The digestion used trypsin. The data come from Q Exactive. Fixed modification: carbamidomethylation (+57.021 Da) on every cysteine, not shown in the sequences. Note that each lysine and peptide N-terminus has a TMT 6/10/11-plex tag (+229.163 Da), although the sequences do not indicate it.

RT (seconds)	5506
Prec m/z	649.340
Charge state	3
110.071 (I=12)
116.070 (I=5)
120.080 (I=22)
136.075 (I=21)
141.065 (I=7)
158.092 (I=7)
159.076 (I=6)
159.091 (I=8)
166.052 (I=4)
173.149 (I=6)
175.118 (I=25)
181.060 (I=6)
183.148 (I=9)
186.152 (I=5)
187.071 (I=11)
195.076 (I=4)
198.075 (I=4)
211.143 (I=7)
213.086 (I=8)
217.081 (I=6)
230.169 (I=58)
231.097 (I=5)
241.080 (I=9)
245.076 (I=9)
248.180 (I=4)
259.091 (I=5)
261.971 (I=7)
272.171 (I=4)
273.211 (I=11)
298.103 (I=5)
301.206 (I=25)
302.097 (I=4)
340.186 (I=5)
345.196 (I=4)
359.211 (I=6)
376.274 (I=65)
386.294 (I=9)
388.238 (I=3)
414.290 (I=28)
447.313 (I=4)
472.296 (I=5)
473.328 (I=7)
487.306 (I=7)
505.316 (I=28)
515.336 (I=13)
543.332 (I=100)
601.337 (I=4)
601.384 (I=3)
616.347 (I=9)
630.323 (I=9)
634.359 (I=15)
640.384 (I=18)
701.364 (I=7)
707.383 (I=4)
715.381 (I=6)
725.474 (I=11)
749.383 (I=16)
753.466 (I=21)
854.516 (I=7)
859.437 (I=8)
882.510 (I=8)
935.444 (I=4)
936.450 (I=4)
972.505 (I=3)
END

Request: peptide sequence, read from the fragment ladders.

Precursor m/z 649.340 at 3+ works out to 1944.998 Da neutral mass.

The y-ion series, read from the C-terminus, with a start of 19.018 (water plus a proton):
y1 376.274: +357.256 = K(+229.16)
y2 505.316: +129.042 = E
y3 634.359: +129.043 = E
y4 749.383: +115.024 = D
y? 935.444: +186.061 = possibly W, or A + D, or E + G (order not shown)
MH+ minus the last y ion: 1010.56 = residues not identified by this step

b series from the N-terminal end, starting value H+ (1.007):
b1 301.206: +300.199 = A with the terminal +229.16
b2 414.290: +113.084 = L/I
b3 543.332: +129.042 = tentatively E
b4 640.384: +97.052 = P
b5 753.466: +113.082 = L/I
b6 882.510: +129.044 = E

From b 882.510, y 935.444 and the neutral mass: 129.06 = E

Combined: AL[gap 129.042]PLEE[gap 186.061]DEEK. These steps give only the mass of each gap. L = Leu or Ile.

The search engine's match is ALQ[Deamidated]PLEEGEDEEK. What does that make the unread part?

Q[Deamidated] accounts for the 129.042 gap (calc. 129.043).
GE accounts for the 186.061 gap (calc. 186.064).
Total: 1944.993 Da calculated, 1944.998 Da from the precursor.

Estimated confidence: 0.99
Labelled peaks: y1 at 376.274; y2 at 505.316; y3 at 634.359; y4 at 749.383; y6 at 935.444; b1 at 301.206; b2 at 414.290; b3 at 543.332; b4 at 640.384; b5 at 753.466; b6 at 882.510; y2-H2O at 487.306; y3-H2O at 616.347; a1 at 273.211; a2 at 386.294; a3 at 515.336; a5 at 725.474; a6 at 854.516; int. EG-CO at 159.076; int. PL-CO at 183.148; int. EG at 187.071; int. PL at 211.143; int. ED-CO at 217.081; int. EE-CO at 231.097; int. EE-H2O at 241.080; int. ED at 245.076; int. EE at 259.091; int. GED at 302.097; int. LQ[Deamidated]P at 340.186; tag ion at 230.169; y6 M+1 at 936.450